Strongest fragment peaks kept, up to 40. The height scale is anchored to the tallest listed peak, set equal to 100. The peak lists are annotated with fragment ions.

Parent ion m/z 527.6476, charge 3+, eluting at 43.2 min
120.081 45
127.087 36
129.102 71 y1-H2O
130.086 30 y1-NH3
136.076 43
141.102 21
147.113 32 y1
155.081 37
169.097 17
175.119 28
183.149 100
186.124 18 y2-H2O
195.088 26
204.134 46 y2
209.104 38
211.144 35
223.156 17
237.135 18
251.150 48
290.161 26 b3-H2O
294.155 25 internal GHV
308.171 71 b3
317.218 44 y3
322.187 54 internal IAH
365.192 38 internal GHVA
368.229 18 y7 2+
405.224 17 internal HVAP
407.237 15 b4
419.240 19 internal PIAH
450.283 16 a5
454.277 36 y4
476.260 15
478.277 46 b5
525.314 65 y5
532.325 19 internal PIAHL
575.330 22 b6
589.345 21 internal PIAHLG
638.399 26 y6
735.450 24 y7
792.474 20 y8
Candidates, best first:
1. IGHVAPLTGPIAHLGK	confident
Formula: C73H121N21O18
Theoretical neutral mass: 1579.9198 Da
Precursor mass error: +0.7 ppm
Share of listed intensity explained: 61%
Backbone bonds with an ion: 12 of 15
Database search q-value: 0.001
Measured neutral mass: 1579.921 Da
Order not fixed by the main ion series: I1-H3, L7-T8

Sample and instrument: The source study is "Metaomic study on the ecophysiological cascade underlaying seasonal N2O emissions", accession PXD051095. Recorded for this sample: organism: wastewater treatment plant microbial community; extract: total protein, tryptic peptides. Proteolytic enzyme: trypsin. Precursors were fragmented using HCD; instrument: Q Exactive Plus.